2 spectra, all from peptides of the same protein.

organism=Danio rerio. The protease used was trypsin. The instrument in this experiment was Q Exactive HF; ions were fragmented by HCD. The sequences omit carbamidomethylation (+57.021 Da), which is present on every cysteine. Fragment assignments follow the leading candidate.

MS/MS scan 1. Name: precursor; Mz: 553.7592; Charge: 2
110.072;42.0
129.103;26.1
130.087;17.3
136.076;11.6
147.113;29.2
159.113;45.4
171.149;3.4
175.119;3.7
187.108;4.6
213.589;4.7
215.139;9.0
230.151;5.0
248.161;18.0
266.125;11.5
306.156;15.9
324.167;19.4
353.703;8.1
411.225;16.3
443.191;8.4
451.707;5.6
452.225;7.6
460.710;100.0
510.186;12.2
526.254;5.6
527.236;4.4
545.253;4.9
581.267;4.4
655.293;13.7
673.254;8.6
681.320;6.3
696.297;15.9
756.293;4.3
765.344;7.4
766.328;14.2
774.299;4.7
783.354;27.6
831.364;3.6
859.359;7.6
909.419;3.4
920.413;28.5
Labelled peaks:
110.072	imm H
129.103	y1-H2O+
130.087	y1-NH3+
136.076	imm Y
147.113	y1+
159.113	a2+
187.108	b2+
230.151	y2-H2O+
248.161	y2+
266.125	internal-HQ
306.156	b3-H2O+
324.167	b3+
411.225	y3+
451.707	y7-H2O++
452.225	b4+
460.710	y7++
526.254	y4+
545.253	precursor-NH3++
581.267	b5+
655.293	y5+
696.297	b6+
765.344	y6-H2O+
766.328	y6-NH3+
783.354	y6+
831.364	a7+
859.359	b7+
920.413	y7+
Assignment: SVHQEDYTK
How sure: 99%

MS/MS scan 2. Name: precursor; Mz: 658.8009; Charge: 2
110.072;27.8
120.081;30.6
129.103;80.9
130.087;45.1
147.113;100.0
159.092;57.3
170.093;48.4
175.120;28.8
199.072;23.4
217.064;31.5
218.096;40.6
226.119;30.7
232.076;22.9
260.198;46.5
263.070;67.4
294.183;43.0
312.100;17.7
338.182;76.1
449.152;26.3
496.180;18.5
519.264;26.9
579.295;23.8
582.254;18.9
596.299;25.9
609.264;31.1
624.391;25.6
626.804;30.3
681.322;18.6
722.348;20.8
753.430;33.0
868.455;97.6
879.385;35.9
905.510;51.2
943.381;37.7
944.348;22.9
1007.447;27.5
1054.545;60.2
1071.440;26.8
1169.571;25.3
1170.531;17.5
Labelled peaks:
110.072	imm H
129.103	y1-H2O+
130.087	y1-NH3+
147.113	y1+
159.092	imm W
199.072	b2-CH4SO+
260.198	y2+
263.070	b2+
449.152	b3+
496.180	internal-DENH
519.264	y8-NH3++
624.391	y5+
626.804	precursor-CH4SO++
753.430	y6+
868.455	y7+
1054.545	y8+
1169.571	y9+
Assignment: M[Oxidation]DWDENHIIK
How sure: 99%

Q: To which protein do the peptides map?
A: Tetraspanin (cd82a, F1Q6P4).

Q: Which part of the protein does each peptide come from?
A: MDWDENHIIK (155-164), SVHQEDYTK (244-252).

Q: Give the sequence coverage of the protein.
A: Coverage by residue: 19 of 256 (7%).